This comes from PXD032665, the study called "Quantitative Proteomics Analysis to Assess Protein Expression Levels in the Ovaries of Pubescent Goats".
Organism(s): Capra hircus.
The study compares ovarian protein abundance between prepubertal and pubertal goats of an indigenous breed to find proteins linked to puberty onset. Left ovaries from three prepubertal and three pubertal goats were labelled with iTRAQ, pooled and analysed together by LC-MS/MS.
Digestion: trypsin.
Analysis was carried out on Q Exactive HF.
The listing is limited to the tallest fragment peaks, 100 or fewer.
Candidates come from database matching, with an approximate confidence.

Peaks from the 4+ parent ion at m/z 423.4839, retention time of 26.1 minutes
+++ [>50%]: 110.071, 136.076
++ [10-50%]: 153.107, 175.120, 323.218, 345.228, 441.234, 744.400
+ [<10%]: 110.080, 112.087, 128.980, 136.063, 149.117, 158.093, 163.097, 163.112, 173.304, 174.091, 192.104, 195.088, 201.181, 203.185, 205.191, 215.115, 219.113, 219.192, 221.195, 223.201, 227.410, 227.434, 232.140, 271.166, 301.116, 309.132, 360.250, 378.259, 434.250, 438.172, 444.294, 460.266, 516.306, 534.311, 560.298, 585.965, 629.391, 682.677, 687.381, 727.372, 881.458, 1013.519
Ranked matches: {"[iTRAQ8plex]-YTAGIHGNEVLGR": "99%"}
Error: -2.4 ppm
Explained intensity: 59%
Bonds covered: 7 of 12
Neutral mass: 1689.906 Da
Fragment annotation: Imm-H (110.071); Imm-R-NH3 (112.087); Imm-Y (136.076); y(1)-NH3 (158.093); y(1) (175.120); int. HG (195.088); y(2)-NH3 (215.115); y(2) (232.140); int. GNE (301.116); int. HGN (309.132); y(3) (345.228); int. HGNE (438.172); y(8)^2 (441.234); y(4) (444.294); y(6) (687.381); y(7)-NH3 (727.372); y(7) (744.400); y(8) (881.458)